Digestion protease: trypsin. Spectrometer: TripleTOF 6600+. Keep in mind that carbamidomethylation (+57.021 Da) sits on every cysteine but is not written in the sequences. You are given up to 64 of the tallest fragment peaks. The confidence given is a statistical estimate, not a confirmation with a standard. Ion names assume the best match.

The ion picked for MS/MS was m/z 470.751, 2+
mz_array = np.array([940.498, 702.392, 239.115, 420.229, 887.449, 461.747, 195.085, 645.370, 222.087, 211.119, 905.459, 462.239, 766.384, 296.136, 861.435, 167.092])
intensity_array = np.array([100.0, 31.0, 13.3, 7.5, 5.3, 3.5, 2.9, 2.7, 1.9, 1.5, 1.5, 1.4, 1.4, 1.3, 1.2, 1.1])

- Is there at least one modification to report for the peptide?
  No modification to report.

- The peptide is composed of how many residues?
  It has 9 residues.

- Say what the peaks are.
  211.119,a2
239.115,b2
296.136,b3
420.229,y8^2
461.747,prec-H2O^2
462.239,prec-NH3^2
645.370,y6
702.392,y7
766.384,b8
940.498,prec

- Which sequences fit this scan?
  THGSNGLVR (99%)

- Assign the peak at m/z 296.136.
  m/z 296.136 is labelled b3, which refers to the first 3 residues (THG), charge 1+.